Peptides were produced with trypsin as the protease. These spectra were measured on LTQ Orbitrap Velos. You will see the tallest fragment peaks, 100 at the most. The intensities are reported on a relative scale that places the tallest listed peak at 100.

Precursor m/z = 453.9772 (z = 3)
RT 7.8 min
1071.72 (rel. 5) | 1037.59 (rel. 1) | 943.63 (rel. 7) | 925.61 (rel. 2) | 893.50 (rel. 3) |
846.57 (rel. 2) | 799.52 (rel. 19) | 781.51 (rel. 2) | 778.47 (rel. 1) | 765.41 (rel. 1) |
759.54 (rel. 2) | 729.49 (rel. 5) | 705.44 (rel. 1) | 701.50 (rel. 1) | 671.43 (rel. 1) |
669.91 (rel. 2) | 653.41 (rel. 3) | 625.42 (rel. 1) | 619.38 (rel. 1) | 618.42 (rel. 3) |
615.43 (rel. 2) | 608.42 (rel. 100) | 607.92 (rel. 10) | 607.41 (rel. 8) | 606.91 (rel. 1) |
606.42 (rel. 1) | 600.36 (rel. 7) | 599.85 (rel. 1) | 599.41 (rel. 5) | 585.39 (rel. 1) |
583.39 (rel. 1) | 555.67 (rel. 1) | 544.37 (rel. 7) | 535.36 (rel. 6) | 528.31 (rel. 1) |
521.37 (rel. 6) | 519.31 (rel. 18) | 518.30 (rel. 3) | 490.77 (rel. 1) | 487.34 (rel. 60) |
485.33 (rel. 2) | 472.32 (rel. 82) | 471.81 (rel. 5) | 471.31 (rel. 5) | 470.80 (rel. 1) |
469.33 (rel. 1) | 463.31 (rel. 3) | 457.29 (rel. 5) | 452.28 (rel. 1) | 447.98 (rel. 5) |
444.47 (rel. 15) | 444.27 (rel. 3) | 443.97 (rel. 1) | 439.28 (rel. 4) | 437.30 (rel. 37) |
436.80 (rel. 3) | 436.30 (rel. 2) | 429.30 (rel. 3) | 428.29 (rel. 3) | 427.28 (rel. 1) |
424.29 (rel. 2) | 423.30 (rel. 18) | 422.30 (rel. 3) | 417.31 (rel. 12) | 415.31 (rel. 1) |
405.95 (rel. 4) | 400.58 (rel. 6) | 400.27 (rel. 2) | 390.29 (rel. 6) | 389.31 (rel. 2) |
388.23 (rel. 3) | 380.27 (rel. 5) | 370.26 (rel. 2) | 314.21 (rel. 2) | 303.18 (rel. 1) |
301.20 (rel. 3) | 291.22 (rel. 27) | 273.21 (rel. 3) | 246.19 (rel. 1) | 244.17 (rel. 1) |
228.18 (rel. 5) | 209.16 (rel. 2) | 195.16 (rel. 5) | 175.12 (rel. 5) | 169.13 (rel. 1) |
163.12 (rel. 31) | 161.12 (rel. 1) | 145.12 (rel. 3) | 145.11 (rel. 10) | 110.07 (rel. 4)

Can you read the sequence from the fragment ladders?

A precursor at m/z 453.9772 with charge 3+ means a neutral mass of 1358.910 Da.

From a start of water plus a proton (19.018), the y ions read from the C-terminal end:
y1 291.22: +272.20 = K(+144.10)
y2 390.29: +99.07 = V
y3 487.34: +97.05 = P
y4 759.54: +272.20 = K(+144.10)
y5 846.57: +87.03 = S
y6 943.63: +97.06 = P
Final y -> MH+: 416.29 = K(+144.10) with the terminal +144.10

Match = (+144.10)-K(+144.10)PSK(+144.10)PVK(+144.10), mass (calc.) = 1358.910 Da.

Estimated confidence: 0.98
Labelled peaks:
209.16: b1++
244.17: y3++
273.21: y1-H2O+
291.22: y1+
301.20: b3++
370.26: int. K(+144.10)P
380.27: y4++
389.31: a1+
390.29: y2+
417.31: b1+
428.29: b4-H2O++
437.30: b4++
439.28: int. PSK(+144.10)-H2O
447.98: prec-H2O+++
457.29: int. PSK(+144.10)
463.31: y6-H2O++
469.33: y3-H2O+
472.32: y6++
487.34: y3+
535.36: b6++
583.39: b3-H2O+
653.41: int. PSK(+144.10)PV
759.54: y4+
846.57: y5+
925.61: y6-H2O+
943.63: y6+